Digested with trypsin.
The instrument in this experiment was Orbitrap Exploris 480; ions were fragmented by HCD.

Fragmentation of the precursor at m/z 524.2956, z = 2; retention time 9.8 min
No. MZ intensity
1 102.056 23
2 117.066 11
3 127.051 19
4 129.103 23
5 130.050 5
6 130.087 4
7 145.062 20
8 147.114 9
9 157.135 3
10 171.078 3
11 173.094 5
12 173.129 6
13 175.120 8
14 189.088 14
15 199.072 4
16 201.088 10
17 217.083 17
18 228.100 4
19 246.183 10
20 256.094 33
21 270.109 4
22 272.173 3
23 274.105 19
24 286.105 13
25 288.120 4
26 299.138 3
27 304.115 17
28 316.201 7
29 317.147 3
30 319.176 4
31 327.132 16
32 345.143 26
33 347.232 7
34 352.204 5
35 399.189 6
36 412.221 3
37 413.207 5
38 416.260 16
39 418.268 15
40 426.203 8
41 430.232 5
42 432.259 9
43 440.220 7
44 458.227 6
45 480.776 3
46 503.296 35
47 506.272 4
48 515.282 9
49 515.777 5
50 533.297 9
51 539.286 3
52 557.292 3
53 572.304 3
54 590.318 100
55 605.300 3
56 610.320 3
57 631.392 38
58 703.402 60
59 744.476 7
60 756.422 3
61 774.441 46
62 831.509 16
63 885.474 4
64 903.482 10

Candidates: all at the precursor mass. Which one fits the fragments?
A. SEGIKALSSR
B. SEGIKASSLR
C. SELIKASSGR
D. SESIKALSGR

Option D.

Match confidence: 99%
What each peak is: 102.056 -> immonium E, 175.120 -> y1, 189.088 -> a2, 199.072 -> b2-H2O, 217.083 -> b2, 286.105 -> b3-H2O, 304.115 -> b3, 316.201 -> y6++, 319.176 -> y3, 399.189 -> b4-H2O, 416.260 -> y8++, 432.259 -> y4, 480.776 -> y9++, 503.296 -> y5, 631.392 -> y6, 744.476 -> y7, 831.509 -> y8
Apparently also in the isolation window: GSEALGDATVK (2+, m/z 524.27): 145.062 -> b2, 147.114 -> y1, 246.183 -> y2, 274.105 -> b3, 345.143 -> b4, 347.232 -> y3, 418.268 -> y4, 458.227 -> b5, 533.297 -> y5, 590.318 -> y6, 703.402 -> y7, 774.441 -> y8, 903.482 -> y9